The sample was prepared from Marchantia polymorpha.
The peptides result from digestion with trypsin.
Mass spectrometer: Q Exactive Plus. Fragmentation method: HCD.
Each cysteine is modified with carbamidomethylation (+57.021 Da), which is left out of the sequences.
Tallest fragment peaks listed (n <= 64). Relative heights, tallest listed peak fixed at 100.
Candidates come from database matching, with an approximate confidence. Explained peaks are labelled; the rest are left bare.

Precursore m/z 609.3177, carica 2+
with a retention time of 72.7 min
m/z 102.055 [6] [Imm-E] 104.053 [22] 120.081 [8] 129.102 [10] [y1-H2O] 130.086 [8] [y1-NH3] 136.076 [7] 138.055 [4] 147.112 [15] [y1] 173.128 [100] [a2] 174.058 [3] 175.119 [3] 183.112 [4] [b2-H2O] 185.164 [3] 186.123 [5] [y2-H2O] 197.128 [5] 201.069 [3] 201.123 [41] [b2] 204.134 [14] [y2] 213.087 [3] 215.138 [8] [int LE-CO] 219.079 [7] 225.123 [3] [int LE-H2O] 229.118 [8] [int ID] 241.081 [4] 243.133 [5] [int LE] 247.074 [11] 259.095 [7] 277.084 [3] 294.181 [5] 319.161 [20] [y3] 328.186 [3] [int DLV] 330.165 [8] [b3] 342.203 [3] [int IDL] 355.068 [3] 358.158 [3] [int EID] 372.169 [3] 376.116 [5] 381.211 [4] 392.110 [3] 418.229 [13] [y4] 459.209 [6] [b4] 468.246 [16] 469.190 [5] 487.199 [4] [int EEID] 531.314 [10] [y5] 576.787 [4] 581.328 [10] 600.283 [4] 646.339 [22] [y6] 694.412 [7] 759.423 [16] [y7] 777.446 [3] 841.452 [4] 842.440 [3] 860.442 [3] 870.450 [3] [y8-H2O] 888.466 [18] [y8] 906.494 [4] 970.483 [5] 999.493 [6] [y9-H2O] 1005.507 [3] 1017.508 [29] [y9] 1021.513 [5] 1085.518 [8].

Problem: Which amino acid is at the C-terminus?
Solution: K (lysine).

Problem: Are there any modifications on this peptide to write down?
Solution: Modifications to report: none.

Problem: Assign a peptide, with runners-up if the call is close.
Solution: SLEEIDLVDGK 99%